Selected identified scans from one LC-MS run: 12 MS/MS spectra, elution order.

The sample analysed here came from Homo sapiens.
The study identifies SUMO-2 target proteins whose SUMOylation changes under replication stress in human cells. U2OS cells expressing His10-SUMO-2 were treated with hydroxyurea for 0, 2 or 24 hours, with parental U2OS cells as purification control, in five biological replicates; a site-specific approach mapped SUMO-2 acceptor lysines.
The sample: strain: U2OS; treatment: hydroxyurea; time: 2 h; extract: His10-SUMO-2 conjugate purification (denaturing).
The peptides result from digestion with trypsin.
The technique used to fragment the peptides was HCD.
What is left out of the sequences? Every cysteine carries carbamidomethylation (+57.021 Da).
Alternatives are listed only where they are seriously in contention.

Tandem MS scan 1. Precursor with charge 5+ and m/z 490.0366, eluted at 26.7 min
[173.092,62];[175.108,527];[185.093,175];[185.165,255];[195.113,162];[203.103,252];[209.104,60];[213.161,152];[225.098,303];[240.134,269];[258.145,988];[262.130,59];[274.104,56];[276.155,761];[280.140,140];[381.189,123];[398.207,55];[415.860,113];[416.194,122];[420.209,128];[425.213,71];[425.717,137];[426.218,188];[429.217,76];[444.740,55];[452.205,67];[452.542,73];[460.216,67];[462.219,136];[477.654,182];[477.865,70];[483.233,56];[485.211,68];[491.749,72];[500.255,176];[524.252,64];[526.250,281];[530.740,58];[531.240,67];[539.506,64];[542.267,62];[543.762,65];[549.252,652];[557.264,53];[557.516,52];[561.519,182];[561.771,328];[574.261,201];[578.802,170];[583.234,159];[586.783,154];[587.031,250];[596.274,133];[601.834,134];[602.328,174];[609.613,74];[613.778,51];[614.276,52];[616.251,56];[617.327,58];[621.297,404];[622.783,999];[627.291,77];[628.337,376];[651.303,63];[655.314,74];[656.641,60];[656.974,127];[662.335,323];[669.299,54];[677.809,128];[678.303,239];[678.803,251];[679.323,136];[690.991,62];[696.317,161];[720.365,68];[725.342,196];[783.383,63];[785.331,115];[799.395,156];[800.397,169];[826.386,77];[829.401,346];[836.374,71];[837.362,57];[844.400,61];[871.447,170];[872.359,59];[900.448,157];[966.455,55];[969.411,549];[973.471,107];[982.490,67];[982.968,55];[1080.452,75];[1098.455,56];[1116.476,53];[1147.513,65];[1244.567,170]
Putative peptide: TTAAHTQSFKQPSCTHISADEK via the M+1 peak, probability 90%
Labelled peaks: a2 = 175.108 | b2-H2O = 185.093 | b2 = 203.103 | y2-H2O = 258.145 | internal-SAD = 274.104 | y2 = 276.155 | internal-AAH = 280.140 | internal-TAAH = 381.189 | y4 = 462.219 | y9 2+ = 530.740 | y5-H2O = 531.240 | y5 = 549.252 | y10 2+ = 574.261 | internal-PSCTH = 583.234 | y11-H2O 2+ = 613.778 | y11-H2O 2+ M+1 = 614.276 | y11 2+ = 622.783 | y17 3+ = 655.314 | y6 = 662.335 | y12-H2O 2+ = 677.809 | y12-NH3 2+ = 678.303 | y12-NH3 2+ M+1 = 678.803 | internal-PSCTHI = 696.317 | y7 = 799.395 | y7 M+1 = 800.397 | y8 = 900.448 | y10 = 1147.513 | y11 = 1244.567

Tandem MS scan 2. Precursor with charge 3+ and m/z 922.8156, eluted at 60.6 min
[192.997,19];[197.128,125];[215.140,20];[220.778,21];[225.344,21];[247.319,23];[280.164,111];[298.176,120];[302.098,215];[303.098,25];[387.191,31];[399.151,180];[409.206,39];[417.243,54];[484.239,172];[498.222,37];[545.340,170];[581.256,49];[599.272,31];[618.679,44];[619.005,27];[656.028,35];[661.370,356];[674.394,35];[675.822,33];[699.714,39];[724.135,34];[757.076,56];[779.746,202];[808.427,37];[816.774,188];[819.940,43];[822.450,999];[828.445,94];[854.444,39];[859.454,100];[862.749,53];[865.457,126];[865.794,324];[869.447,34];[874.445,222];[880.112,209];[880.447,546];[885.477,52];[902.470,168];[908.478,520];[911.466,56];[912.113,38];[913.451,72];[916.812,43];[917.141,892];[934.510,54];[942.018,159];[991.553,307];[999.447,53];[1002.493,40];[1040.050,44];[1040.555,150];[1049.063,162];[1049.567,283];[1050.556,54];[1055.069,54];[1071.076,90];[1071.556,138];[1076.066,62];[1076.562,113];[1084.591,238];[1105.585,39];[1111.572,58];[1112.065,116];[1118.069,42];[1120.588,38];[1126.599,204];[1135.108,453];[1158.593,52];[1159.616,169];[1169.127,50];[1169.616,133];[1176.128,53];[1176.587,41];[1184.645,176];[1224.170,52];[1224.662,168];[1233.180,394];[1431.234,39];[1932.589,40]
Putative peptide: [Carbamyl]-EEPVTADVINPMALRQREELREK, probability 99%
Labelled peaks: internal-PVT-H2O = 280.164 | internal-PVT = 298.176 | b2 = 302.098 | internal-VTAD = 387.191 | b3 = 399.151 | internal-PVTAD = 484.239 | b4 = 498.222 | y4 = 545.340 | b5-H2O = 581.256 | b5 = 599.272 | y5 = 674.394 | y13-NH3 2+ = 819.940 | y21 3+ = 822.450 | y13 2+ = 828.445 | y14 2+ = 885.477 | prec-H2O 3+ = 916.812 | prec-NH3 3+ = 917.141 | y15 2+ = 942.018 | y16 2+ = 991.553 | y17-H2O 2+ = 1040.050 | y17-NH3 2+ = 1040.555 | y17 2+ = 1049.063 | y17 2+ M+1 = 1049.567 | y18-NH3 2+ = 1076.066 | y18-NH3 2+ M+1 = 1076.562 | y18 2+ = 1084.591 | y19-NH3 2+ = 1126.599 | y19 2+ = 1135.108 | y20-NH3 2+ = 1176.128 | y20 2+ = 1184.645 | y21-H2O 2+ = 1224.170 | y21-NH3 2+ = 1224.662 | y21 2+ = 1233.180

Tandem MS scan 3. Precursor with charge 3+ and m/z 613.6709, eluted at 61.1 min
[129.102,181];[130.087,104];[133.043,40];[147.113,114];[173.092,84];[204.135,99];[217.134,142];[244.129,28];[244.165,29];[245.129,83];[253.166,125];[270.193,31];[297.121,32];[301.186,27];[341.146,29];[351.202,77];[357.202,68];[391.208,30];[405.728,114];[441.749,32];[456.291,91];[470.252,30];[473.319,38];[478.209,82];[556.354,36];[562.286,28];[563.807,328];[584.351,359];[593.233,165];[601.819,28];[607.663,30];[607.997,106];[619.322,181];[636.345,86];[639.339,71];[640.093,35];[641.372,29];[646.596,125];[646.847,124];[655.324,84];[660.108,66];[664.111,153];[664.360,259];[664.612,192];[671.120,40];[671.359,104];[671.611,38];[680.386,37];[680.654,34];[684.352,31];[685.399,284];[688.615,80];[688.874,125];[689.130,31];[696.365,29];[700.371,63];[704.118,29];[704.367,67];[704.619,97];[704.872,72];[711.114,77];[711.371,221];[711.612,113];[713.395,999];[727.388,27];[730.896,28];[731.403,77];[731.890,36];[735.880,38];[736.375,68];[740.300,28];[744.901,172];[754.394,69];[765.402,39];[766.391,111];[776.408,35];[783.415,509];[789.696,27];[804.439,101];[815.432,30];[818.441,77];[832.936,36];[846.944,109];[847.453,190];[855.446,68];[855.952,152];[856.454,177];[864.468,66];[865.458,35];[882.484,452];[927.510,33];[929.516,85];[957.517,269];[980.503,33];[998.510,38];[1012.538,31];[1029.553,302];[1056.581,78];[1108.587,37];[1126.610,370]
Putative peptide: LRVSQEPFVFREFGK, probability 99%
Labelled peaks: y1-H2O = 129.102 | y1-NH3 = 130.087 | y1 = 147.113 | y2 = 204.135 | internal-PF-CO = 217.134 | internal-PF = 245.129 | b2-NH3 = 253.166 | b2 = 270.193 | y3 = 351.202 | b6 2+ = 357.202 | b7 2+ = 405.728 | y7 2+ = 441.749 | b4 = 456.291 | b8-H2O 2+ = 470.252 | a5 = 556.354 | y9 2+ = 563.807 | b5 = 584.351 | prec-H2O 3+ = 607.663 | prec-NH3 3+ = 607.997 | y5-NH3 = 619.322 | y5 = 636.345 | b11 2+ = 680.386 | a6 = 685.399 | b6-NH3 = 696.365 | b6 = 713.395 | y12 2+ = 735.880 | b12 2+ = 744.901 | y6-H2O = 765.402 | y6-NH3 = 766.391 | y13-H2O 2+ = 776.408 | y6 = 783.415 | b13 2+ = 818.441 | b14 2+ = 846.944 | b14 2+ M+1 = 847.453 | y7-H2O = 864.468 | y7-NH3 = 865.458 | y7 = 882.484 | a8 = 929.516 | b8 = 957.517 | y8-NH3 = 1012.538 | y8 = 1029.553 | b9 = 1056.581 | y9-H2O = 1108.587 | y9 = 1126.610

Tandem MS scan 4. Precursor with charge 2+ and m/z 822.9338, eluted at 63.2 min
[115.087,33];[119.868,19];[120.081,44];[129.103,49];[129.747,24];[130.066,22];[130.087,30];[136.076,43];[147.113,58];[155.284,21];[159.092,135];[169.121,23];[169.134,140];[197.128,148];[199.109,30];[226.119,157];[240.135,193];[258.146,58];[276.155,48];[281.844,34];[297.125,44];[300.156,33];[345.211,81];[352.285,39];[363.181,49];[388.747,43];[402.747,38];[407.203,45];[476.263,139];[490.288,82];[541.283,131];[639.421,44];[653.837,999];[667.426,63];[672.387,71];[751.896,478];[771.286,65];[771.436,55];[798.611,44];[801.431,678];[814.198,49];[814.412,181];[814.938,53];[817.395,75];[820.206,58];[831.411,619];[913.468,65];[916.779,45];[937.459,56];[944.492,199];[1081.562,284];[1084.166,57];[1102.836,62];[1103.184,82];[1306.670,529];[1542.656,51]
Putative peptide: [Carbamyl]-VPVPQHLPEDLTEK, probability 99%
Labelled peaks: a1 = 115.087 | y1-H2O = 129.103 | y1-NH3 = 130.087 | y1 = 147.113 | internal-PV-CO = 169.134 | internal-PV = 197.128 | internal-PQ = 226.119 | b2 = 240.135 | y2-H2O = 258.146 | y2 = 276.155 | internal-PQH = 363.181 | y7-H2O 2+ = 407.203 | internal-PQHL = 476.263 | y4 = 490.288 | y9 2+ = 541.283 | y11 2+ = 653.837 | internal-PVPQHL = 672.387 | y13 2+ = 751.896 | prec-NH3 2+ = 814.412 | y7 = 831.411 | y8 = 944.492 | y9 = 1081.562 | y11 = 1306.670

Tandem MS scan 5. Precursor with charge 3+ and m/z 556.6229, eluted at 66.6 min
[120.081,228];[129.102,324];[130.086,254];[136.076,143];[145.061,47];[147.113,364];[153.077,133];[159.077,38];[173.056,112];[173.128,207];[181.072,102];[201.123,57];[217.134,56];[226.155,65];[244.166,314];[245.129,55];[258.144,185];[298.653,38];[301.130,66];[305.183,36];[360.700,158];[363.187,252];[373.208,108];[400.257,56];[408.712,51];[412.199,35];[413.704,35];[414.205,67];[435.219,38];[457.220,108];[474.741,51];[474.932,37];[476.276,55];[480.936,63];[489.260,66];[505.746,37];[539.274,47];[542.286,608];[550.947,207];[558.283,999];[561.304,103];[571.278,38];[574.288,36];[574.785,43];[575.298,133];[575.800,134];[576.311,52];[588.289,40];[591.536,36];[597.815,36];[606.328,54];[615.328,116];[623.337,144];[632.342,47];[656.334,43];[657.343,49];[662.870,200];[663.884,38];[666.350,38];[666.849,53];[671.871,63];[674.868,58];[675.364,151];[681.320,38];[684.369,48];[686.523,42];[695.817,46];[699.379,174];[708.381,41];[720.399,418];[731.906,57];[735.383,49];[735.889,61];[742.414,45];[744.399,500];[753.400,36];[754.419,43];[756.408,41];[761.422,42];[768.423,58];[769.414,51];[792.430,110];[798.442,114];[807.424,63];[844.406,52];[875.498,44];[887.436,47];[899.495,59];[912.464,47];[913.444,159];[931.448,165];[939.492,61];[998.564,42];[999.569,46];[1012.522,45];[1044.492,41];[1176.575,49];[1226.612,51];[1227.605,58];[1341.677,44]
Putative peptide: [Carbamyl]-HYIRFTSPFLSEK, probability 99%
Labelled peaks: F immonium = 120.081 | y1-H2O = 129.102 | y1-NH3 = 130.086 | Y immonium = 136.076 | y1 = 147.113 | a1 = 153.077 | b1 = 181.072 | y2-H2O = 258.144 | b4-NH3 2+ = 298.653 | y6 2+ = 360.700 | y3 = 363.187 | b3 = 457.220 | b7 2+ = 474.741 | y4 = 476.276 | prec-NH3 3+ = 550.947 | internal-PFLSE = 574.288 | b9-NH3 2+ = 588.289 | y10-NH3 2+ = 597.815 | y10 2+ = 606.328 | y5 = 623.337 | y11 2+ = 662.870 | y6 = 720.399 | y12-H2O 2+ = 735.383 | y12-NH3 2+ = 735.889 | y12 2+ = 744.399 | y7 = 807.424 | b6-NH3 = 844.406 | b7-NH3 = 931.448

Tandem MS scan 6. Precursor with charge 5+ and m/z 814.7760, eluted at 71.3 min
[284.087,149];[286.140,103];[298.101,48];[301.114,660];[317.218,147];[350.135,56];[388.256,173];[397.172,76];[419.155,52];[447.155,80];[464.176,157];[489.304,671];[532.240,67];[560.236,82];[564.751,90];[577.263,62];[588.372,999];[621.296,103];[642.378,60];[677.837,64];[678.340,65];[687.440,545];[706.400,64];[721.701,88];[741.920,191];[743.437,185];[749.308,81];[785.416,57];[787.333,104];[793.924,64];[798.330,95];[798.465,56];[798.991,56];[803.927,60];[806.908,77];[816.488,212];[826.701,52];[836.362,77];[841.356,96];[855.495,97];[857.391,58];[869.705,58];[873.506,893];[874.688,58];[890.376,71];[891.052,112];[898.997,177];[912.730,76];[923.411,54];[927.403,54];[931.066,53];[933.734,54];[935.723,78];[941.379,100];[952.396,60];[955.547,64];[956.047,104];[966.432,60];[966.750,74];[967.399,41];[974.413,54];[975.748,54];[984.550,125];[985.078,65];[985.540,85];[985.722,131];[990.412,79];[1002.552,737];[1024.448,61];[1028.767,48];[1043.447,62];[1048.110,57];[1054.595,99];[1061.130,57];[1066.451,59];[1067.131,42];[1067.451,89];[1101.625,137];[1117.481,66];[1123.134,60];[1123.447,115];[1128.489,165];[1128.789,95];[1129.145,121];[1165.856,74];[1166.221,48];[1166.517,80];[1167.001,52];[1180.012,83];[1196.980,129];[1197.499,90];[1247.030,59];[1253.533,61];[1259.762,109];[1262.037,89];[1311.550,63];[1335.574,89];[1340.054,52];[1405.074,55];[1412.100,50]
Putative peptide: NGEYLCTLDYQRMYGTRCHGCGEFVEGEVVTALGK, probability 90%
Labelled peaks: b3-NH3 = 284.087 | internal-VEG = 286.140 | b3 = 301.114 | y3 = 317.218 | internal-GEY = 350.135 | y4 = 388.256 | b4-NH3 = 447.155 | b4 = 464.176 | y5 = 489.304 | b5-NH3 = 560.236 | b5 = 577.263 | y6 = 588.372 | y7 = 687.440 | y8-H2O = 798.465 | y8 = 816.488 | y9-H2O = 855.495 | y9 = 873.506 | y18-NH3 2+ = 966.432 | b24 3+ = 990.412 | y10 = 1002.552 | b9 = 1066.451 | y11 = 1101.625

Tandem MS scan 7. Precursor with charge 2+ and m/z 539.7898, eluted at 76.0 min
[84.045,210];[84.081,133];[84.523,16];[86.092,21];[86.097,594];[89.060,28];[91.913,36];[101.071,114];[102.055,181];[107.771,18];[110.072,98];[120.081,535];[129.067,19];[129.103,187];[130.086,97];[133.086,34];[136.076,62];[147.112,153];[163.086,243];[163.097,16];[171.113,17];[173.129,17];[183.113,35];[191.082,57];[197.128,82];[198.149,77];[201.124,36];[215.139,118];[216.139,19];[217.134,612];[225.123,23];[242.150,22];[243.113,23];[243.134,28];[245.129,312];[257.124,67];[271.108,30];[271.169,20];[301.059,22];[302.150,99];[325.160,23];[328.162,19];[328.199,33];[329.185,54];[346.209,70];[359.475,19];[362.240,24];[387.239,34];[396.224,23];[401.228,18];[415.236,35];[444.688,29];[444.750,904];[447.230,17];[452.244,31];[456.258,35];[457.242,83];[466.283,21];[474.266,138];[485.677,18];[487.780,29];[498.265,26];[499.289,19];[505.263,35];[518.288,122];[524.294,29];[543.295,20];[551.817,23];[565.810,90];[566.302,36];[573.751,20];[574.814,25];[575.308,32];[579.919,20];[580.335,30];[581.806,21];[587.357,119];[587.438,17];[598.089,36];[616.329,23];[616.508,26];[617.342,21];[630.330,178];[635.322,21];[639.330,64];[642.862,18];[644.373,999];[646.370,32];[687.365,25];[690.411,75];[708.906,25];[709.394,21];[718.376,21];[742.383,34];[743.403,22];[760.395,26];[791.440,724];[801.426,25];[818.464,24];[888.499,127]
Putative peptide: [Carbamyl]-FPFGIQQAK, probability 99%
Labelled peaks: Q-NH3 immonium = 84.045 | K-NH3 immonium = 84.081 | L/I immonium = 86.097 | Q immonium = 101.071 | F immonium = 120.081 | y1-H2O = 129.103 | y1-NH3 = 130.086 | y1 = 147.112 | a1 = 163.086 | internal-GI = 171.113 | b1 = 191.082 | y2-NH3 = 201.124 | internal-PF-CO = 217.134 | internal-IQ = 242.150 | internal-PF = 245.129 | internal-QQ = 257.124 | internal-PFG = 302.150 | internal-QQA = 328.162 | y3-H2O = 328.199 | y3-NH3 = 329.185 | y3 = 346.209 | y7 2+ = 396.224 | internal-PFGI = 415.236 | y8 2+ = 444.750 | y4-H2O = 456.258 | y4-NH3 = 457.242 | y4 = 474.266 | internal-PFGIQ = 543.295 | y5 = 587.357 | y6 = 644.373 | y7 = 791.440 | y8 = 888.499

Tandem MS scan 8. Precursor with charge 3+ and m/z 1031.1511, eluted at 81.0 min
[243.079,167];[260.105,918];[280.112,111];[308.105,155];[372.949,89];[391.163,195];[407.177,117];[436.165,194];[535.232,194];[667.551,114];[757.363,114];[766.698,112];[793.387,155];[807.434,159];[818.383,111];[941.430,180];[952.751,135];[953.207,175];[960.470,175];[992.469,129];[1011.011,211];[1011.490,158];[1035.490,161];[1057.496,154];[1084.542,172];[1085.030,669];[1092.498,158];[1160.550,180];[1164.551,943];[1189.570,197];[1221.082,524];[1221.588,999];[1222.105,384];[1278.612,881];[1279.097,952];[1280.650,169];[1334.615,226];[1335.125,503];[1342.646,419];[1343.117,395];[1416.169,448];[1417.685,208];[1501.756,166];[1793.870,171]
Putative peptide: VCFQDLCFNLYEVELSNRQGENIDK via the M+1 peak, probability 90%
Labelled peaks: b2 = 260.105 | internal-CF-CO = 280.112 | internal-CF = 308.105 | internal-FQD = 391.163 | b3 = 407.177 | internal-CFQ = 436.165 | b4 = 535.232 | y17 2+ = 1011.011 | y18 2+ = 1084.542 | y10 = 1160.550 | y19 2+ = 1164.551 | y20 2+ = 1221.082 | y20 2+ M+1 = 1221.588 | y21 2+ = 1278.612 | y22 2+ = 1342.646 | y23 2+ = 1416.169 | y13 = 1501.756 | y15 = 1793.870

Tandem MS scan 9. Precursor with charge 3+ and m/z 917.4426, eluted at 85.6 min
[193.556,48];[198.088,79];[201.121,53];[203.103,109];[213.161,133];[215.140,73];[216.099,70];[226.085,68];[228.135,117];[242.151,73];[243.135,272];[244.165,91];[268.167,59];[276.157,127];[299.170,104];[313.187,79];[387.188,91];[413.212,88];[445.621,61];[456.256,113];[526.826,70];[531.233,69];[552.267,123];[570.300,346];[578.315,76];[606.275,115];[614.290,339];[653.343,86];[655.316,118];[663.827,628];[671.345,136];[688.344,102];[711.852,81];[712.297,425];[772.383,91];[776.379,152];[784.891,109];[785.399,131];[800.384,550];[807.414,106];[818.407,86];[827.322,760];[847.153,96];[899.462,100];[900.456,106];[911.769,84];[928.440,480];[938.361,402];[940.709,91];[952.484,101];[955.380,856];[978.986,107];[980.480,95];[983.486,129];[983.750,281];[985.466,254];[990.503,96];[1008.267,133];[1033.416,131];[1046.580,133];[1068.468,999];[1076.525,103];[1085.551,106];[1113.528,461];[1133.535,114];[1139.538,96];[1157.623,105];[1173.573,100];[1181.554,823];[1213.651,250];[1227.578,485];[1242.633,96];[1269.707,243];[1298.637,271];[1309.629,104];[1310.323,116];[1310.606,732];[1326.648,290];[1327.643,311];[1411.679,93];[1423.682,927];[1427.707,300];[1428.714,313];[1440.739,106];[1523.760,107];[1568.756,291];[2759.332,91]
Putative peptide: ARDINTEQGQNVLEILQDCFEEK via the M+1 peak, probability 90%
Labelled peaks: internal-NT-H2O = 198.088 | y3 2+ = 203.103 | internal-VL = 213.161 | internal-LE-CO = 215.140 | internal-NT = 216.099 | internal-IN = 228.135 | internal-LQ = 242.151 | internal-LE = 243.135 | y2 = 276.157 | y3-H2O = 387.188 | b4 = 456.256 | y4 = 552.267 | b5 = 570.300 | b11 2+ = 614.290 | b6-H2O = 653.343 | b12-NH3 2+ = 655.316 | b12 2+ = 663.827 | b6 = 671.345 | b13-NH3 2+ = 711.852 | y5 = 712.297 | b14-NH3 2+ = 776.379 | b14 2+ = 784.891 | b14 2+ M+1 = 785.399 | b7 = 800.384 | y6 = 827.322 | a8 = 900.456 | b8 = 928.440 | y7-NH3 = 938.361 | y7 = 955.380 | b9 = 985.466 | y8 = 1068.468 | b10 = 1113.528 | y9 = 1181.554 | b11 = 1227.578 | b12-NH3 = 1309.629 | y10 = 1310.606 | b12 = 1326.648 | b12 M+1 = 1327.643 | y11 = 1423.682 | b14 = 1568.756

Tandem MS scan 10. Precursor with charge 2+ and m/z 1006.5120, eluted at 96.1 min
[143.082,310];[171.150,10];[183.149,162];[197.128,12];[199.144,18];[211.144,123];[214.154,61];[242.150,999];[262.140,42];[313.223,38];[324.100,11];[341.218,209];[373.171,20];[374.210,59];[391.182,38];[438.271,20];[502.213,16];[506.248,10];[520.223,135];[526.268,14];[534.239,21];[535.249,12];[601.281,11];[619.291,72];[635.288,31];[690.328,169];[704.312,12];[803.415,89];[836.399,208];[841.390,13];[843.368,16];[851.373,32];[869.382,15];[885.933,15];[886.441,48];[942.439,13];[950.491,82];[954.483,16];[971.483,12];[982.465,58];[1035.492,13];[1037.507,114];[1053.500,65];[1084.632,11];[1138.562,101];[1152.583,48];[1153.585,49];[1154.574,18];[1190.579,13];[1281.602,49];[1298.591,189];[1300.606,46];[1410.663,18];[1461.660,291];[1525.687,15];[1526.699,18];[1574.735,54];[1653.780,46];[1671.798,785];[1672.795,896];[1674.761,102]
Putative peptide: [Carbamyl]-VVVPIYCTSFLAVEEDK, probability 99%
Labelled peaks: b1 = 143.082 | internal-VV-CO = 171.150 | internal-PI-CO = 183.149 | internal-VP = 197.128 | internal-VV = 199.144 | internal-PI = 211.144 | a2 = 214.154 | b2 = 242.150 | y2 = 262.140 | a3 = 313.223 | internal-YC = 324.100 | b3 = 341.218 | y3-H2O = 373.171 | internal-PIY = 374.210 | y3 = 391.182 | b4 = 438.271 | y4-H2O = 502.213 | y4 = 520.223 | internal-PIYC = 534.239 | y5-H2O = 601.281 | y5 = 619.291 | internal-PIYCT = 635.288 | y6 = 690.328 | y7 = 803.415 | y14 2+ = 836.399 | y15 2+ = 885.933 | y8 = 950.491 | y9 = 1037.507 | y10 = 1138.562 | y11 = 1298.591 | y12 = 1461.660 | y13 = 1574.735 | y14-H2O = 1653.780 | y14 = 1671.798 | y14 M+1 = 1672.795

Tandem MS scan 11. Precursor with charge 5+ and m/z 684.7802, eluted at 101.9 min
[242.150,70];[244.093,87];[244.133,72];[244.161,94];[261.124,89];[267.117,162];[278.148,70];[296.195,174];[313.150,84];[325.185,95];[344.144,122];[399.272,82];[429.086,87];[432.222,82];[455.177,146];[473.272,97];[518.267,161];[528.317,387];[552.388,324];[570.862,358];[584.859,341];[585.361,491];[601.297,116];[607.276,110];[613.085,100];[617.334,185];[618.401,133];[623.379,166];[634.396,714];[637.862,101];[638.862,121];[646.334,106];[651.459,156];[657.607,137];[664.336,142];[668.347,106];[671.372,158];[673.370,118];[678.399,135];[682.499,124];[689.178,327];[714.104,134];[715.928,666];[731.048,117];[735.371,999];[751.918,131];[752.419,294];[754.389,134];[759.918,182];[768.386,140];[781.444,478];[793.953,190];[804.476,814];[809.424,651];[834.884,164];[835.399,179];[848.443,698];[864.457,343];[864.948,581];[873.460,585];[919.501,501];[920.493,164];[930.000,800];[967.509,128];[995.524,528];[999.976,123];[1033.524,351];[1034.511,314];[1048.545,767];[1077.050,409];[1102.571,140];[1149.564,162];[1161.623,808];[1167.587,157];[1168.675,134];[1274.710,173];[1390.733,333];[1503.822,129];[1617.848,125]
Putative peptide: KKPVVVSGPYIVYMLQDLDILEDWTTIRK, probability 99%
Labelled peaks: internal-LQ = 242.150 | internal-QD = 244.093 | internal-PY = 261.124 | internal-PVV = 296.195 | internal-DLD = 344.144 | y3-NH3 = 399.272 | b10 2+ = 528.317 | b5 = 552.388 | b11 2+ = 584.859 | b11 2+ M+1 = 585.361 | y5 = 618.401 | b12 2+ = 634.396 | y10 2+ = 637.862 | b6 = 651.459 | b13 2+ = 715.928 | y12 2+ = 751.918 | b14 2+ = 781.444 | y6 = 804.476 | y13 2+ = 809.424 | y14-H2O 2+ = 864.457 | y14-NH3 2+ = 864.948 | y14 2+ = 873.460 | y7 = 919.501 | y15 2+ = 930.000 | y16 2+ = 995.524 | y8 = 1048.545 | y17 2+ = 1077.050 | y9 = 1161.623 | y10 = 1274.710 | y13 = 1617.848

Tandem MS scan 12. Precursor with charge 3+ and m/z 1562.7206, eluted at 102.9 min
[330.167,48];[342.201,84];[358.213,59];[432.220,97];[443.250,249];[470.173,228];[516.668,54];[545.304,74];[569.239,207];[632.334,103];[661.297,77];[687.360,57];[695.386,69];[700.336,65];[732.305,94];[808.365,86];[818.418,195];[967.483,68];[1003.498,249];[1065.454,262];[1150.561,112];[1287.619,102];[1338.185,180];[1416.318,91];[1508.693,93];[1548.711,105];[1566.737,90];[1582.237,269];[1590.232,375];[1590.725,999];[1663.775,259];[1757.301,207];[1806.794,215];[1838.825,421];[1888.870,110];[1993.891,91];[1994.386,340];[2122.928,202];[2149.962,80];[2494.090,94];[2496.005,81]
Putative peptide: LVETPCPDVYWFPIFTEVACDELVEEMEHFGQWSLGNNK, probability 90%
Labelled peaks: internal-VET = 330.167 | b3 = 342.201 | internal-FPI = 358.213 | y4 = 432.220 | b4 = 443.250 | internal-PCPD = 470.173 | y5 = 545.304 | internal-PCPDV = 569.239 | y6 = 632.334 | internal-PDVYW = 661.297 | b6 = 700.336 | internal-PCPDVY = 732.305 | internal-PDVYWF = 808.365 | y7 = 818.418 | y9 = 1003.498 | y10 = 1150.561 | y11 = 1287.619 | y27 2+ = 1590.232 | y27 2+ M+1 = 1590.725 | y28 2+ = 1663.775 | y33 2+ = 1993.891 | y33 2+ M+1 = 1994.386